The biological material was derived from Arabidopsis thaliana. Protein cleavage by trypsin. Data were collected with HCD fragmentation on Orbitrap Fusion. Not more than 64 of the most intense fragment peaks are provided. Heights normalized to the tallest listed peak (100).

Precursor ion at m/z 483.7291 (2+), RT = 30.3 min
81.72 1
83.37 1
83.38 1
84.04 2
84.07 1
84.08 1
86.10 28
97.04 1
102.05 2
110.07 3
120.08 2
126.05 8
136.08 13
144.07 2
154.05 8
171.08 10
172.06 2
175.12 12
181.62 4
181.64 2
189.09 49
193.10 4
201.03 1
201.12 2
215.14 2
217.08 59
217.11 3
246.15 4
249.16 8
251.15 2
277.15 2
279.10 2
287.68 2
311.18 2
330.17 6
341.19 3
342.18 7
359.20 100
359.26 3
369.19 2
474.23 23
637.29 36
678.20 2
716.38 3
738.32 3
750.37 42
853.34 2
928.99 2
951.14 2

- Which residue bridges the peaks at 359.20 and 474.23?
  Peak-to-peak difference 115.03; matches aspartate (D), residue mass 115.03.

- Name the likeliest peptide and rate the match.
  * SELYDPSR	high

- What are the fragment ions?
  imm. E-H2O	84.04
imm. L/I	86.10
imm. E	102.05
imm. Y	136.08
y1	175.12
a2	189.09
b2	217.08
int. LY-CO	249.16
int. LY	277.15
int. YD	279.10
b3	330.17
y3-H2O	341.19
y3-NH3	342.18
y3	359.20
y4	474.23
y5	637.29
y6	750.37

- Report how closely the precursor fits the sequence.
  Taking 483.7300 as the calculated m/z, the error equals -1.8 ppm.

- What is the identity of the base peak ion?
  For m/z 359.20, the assignment is y3: the last 3 residues (PSR), charge 1+.

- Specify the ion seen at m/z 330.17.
  For m/z 330.17, the assignment is b3: the first 3 residues (SEL), charge 1+.